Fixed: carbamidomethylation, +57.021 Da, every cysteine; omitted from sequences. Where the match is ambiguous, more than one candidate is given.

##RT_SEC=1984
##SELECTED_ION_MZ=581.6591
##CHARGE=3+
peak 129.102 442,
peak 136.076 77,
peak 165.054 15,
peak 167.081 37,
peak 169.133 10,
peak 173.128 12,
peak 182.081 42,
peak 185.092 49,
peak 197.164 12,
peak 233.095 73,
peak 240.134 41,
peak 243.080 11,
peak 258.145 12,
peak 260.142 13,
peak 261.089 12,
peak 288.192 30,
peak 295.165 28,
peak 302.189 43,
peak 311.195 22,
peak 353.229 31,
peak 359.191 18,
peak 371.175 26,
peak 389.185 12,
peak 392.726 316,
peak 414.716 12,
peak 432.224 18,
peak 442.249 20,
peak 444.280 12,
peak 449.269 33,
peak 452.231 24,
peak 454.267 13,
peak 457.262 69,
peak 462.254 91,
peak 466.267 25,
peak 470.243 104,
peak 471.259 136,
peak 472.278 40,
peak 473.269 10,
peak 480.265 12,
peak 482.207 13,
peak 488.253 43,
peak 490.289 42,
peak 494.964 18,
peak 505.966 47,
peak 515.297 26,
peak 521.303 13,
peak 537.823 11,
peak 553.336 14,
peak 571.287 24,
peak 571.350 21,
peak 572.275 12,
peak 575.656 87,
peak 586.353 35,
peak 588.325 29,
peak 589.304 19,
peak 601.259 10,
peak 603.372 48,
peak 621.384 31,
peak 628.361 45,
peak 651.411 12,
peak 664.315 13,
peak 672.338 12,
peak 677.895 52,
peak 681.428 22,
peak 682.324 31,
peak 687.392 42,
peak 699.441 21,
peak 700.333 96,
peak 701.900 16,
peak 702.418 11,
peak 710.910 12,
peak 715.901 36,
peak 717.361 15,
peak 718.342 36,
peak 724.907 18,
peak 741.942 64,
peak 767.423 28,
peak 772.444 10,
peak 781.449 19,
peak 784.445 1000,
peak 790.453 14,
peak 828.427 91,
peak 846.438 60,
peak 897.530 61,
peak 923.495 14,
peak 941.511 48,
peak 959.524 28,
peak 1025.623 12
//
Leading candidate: EMKVTEKIPVRHLY [very strong]
Theoretical neutral mass: 1741.9549 Da; Cleavages seen: 12 of 13; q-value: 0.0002; Neutral mass: 1741.955 Da
Annotated peaks: 136.076 -> imm(Y), 182.081 -> y1, 233.095 -> a2, 240.134 -> int. EK-H2O, 243.080 -> b2-H2O, 258.145 -> int. EK, 260.142 -> int. MK, 261.089 -> b2, 295.165 -> y2, 353.229 -> int. PVR, 359.191 -> int. TEK, 371.175 -> b3-H2O, 389.185 -> b3, 392.726 -> y6++, 414.716 -> b7-H2O++, 432.224 -> y3, 449.269 -> y7++, 470.243 -> b4-H2O, 471.259 -> b8-H2O++, 472.278 -> int. TEKI, 480.265 -> b8++, 488.253 -> b4, 490.289 -> int. PVRH, 494.964 -> y12+++, 571.287 -> b5-H2O, 572.275 -> b5-NH3, 575.656 -> prec-H2O+++, 588.325 -> y4, 589.304 -> b5, 603.372 -> int. PVRHL, 628.361 -> y10++, 677.895 -> y11++, 687.392 -> y5, 700.333 -> b6-H2O, 715.901 -> b12-H2O++, 718.342 -> b6, 724.907 -> b12++, 741.942 -> y12++, 767.423 -> y6-NH3, 772.444 -> b13-H2O++, 781.449 -> b13++, 784.445 -> y6, 828.427 -> b7-H2O, 846.438 -> b7, 897.530 -> y7, 941.511 -> b8-H2O, 959.524 -> b8, 1025.623 -> y8

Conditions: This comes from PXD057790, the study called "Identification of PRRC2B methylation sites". The sample derives from Homo sapiens. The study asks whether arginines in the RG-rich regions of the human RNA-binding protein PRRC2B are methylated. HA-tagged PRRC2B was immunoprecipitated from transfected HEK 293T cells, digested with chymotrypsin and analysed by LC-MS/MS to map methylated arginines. Experimental condition: strain: HEK 293T; extract: chymotrypsin digest. The peptides come from proteins digested with chymotrypsin. Fragmentation by HCD; spectra measured on Q Exactive.